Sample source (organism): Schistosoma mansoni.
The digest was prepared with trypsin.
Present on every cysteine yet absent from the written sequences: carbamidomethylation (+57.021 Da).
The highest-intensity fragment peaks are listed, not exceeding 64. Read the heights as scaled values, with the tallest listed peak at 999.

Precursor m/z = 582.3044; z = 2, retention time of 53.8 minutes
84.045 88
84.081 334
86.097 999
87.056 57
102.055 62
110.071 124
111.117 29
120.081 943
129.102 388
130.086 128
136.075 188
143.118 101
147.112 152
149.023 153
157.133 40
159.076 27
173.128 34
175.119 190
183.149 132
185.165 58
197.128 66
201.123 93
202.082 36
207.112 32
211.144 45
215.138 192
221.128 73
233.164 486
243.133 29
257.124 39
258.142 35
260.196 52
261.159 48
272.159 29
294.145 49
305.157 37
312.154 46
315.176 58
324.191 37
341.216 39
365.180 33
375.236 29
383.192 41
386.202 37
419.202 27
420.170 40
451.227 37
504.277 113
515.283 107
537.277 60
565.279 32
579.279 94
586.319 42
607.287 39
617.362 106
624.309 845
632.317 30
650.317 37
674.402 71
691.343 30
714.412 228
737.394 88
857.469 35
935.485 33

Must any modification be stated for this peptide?
Yes, the peptide has oxidation on M10.

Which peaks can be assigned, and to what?
147.112 (y1), 294.145 (y2), 579.279 (y5), 650.317 (y6), 243.133 (b2), 129.102 (y1-18), 130.086 (y1-17), 515.283 (y5-64), 586.319 (y6-64), 857.469 (y9-64), 312.154 (b3-18), 383.192 (b4-18), 102.055 (a1), 215.138 (a2), 272.159 (internal-ISA), 84.045 (imm(E-18)), 84.081 (imm(K-17)), 86.097 (imm(L/I))

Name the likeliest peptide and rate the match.
1. EISALAPSTM[+15.9949]K | 99%

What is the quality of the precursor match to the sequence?
By calculation the m/z is 582.3025, which means an error of +3.3 ppm.